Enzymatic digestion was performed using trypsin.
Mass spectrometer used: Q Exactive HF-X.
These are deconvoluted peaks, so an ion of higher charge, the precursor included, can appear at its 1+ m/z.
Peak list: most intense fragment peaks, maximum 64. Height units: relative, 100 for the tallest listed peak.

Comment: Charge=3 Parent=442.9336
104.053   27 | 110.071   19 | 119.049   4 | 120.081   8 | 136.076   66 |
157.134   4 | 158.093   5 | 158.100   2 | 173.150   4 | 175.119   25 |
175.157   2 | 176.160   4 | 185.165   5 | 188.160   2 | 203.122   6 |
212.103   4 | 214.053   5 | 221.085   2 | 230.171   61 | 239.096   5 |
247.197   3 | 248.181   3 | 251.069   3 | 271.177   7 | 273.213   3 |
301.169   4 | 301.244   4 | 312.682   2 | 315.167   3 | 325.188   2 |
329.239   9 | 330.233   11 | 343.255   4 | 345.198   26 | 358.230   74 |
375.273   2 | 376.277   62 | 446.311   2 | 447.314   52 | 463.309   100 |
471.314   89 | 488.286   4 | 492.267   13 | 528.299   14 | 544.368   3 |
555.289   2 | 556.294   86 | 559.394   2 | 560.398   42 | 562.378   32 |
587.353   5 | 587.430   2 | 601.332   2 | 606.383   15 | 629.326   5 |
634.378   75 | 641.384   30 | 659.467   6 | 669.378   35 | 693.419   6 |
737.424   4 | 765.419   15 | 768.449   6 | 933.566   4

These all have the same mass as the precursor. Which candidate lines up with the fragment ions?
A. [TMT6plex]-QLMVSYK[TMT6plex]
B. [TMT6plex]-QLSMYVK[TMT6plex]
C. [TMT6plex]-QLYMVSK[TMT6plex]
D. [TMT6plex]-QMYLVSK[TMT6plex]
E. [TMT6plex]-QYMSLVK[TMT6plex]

C, peptide [TMT6plex]-QLYMVSK[TMT6plex]. Count the b and y ions that match: 3 for A, 3 for B, 8 for C, 5 for D and 2 for E.

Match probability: 0.99
Peak identities:
- 376.277: y1
- 463.309: y2
- 562.378: y3
- 693.419: y4
- 358.230: b1
- 471.314: b2
- 634.378: b3
- 765.419: b4
- 544.368: y3-18
- 330.233: a1
- 606.383: a3
- 737.424: a4
- 104.053: imm. M
- 136.076: imm. Y
- 230.171: whole tag